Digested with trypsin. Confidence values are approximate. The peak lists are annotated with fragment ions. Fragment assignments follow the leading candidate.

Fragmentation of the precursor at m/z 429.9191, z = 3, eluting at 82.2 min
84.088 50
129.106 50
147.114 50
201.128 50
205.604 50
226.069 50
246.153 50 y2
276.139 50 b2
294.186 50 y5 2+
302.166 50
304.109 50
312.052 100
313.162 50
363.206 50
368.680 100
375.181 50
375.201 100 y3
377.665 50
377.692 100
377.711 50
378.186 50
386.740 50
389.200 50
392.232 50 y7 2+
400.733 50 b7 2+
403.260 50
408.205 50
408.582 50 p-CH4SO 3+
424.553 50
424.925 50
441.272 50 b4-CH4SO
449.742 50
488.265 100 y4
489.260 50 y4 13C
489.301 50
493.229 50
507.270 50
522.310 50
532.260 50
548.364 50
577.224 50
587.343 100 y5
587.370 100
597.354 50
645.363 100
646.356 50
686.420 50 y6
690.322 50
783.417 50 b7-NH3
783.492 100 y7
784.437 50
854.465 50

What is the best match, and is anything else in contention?
KM[Oxidation]TKPVVIEAR 0.99

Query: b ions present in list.
b2 and b7.

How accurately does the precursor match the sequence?
Error -2.0 ppm vs. calculated m/z 429.9200.

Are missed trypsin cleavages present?
Number missed: 1, directly after K1.